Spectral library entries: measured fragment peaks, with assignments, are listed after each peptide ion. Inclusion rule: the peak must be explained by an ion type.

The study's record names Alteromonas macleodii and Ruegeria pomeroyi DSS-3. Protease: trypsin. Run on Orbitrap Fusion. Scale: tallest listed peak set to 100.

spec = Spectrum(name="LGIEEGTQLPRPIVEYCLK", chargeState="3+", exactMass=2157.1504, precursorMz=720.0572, mzs=np.array([171.112, 260.196, 284.195, 363.205, 439.256, 526.268, 609.340, 780.432, 808.944, 828.416, 873.467, 928.975, 937.986, 1023.039, 1217.676]), intensities=np.array([60, 31, 24, 26, 19, 23, 27, 15, 93, 31, 89, 24, 100, 51, 28]), label=["b2", "y2", "b3", "y3", "internal PIVE", "y4", "y10²⁺", "y13²⁺", "y14²⁺", "b8", "y15²⁺", "y16-H2O²⁺", "y16²⁺", "y18²⁺", "y10"])
Confidence in the match: 99%

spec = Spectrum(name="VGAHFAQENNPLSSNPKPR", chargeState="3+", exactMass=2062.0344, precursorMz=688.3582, mzs=np.array([175.119, 183.149, 201.123, 211.144, 226.155, 272.171, 298.174, 365.194, 393.216, 477.724, 484.268, 497.319, 512.261, 526.238, 534.744, 574.753, 583.298, 611.362, 682.674, 698.396, 711.354, 768.401, 785.424, 840.402, 898.515, 954.444, 995.562, 1051.463, 1068.483]), intensities=np.array([24, 20, 5, 8, 15, 41, 5, 19, 9, 10, 5, 44, 19, 18, 20, 9, 18, 9, 5, 34, 18, 16, 100, 14, 19, 19, 50, 12, 39]), label=["y1", "internal PL-CO", "internal LS", "internal PL", "internal PK", "y2", "internal PLS", "b4", "y7²⁺", "b9²⁺", "a5", "y4", "b5", "b10-NH3²⁺", "b10²⁺", "b11-NH3²⁺", "b6", "y5", "precursor-NH3³⁺", "y6", "b7", "y7-NH3", "y7", "b8", "y8", "b9", "y9", "b10-NH3", "b10"])
Confidence in the match: 90%